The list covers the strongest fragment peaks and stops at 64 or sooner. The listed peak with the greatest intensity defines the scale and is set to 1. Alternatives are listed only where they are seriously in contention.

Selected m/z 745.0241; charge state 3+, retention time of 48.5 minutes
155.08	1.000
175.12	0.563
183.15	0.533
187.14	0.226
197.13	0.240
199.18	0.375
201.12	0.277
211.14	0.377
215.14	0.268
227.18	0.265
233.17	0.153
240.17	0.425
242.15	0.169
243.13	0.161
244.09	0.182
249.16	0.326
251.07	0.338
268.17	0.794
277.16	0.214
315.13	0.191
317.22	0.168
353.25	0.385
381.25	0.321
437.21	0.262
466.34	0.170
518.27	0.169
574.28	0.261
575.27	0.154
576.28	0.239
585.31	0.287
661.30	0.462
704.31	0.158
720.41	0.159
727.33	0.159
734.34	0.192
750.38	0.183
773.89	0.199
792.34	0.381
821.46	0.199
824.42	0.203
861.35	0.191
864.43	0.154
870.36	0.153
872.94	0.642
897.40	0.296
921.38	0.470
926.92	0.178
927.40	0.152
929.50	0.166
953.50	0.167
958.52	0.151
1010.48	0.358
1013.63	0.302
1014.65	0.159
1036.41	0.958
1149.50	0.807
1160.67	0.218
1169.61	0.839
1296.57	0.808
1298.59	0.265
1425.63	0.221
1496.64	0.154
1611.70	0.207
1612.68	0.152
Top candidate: GPILLQDAQ[Deamidated]FLDEMSHFDR (75%); GPILLQ[Deamidated]DAQFLDEMSHFDR (20%)
These differ only in where the modification sits.
Neutral mass: 2232.050 Da
Assigned peaks (top candidate): 155.08: b2, 175.12: y1, 183.15: PI-CO internal, 199.18: IL-CO internal, 211.14: PI internal, 227.18: IL internal, 240.17: a3, 242.15: LQ internal, 244.09: QD internal, 268.17: b3, 315.13: QDA internal, 353.25: a4, 381.25: b4, 437.21: y3, 574.28: y4, 661.30: y5, 704.31: y11-H2O++, 792.34: y6, 861.35: y14-H2O++, 870.36: y14++, 921.38: y7, 926.92: y15++, 1036.41: y8, 1149.50: y9, 1296.57: y10, 1425.63: y11, 1496.64: y12, 1611.70: y13

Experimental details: The sample derives from Pocillopora acuta. Conditions of this sample: material: whole larvae (pool of 10); time: planula larva. Proteins were proteolysed with trypsin. Instrument and fragmentation method: Q Exactive HF, HCD.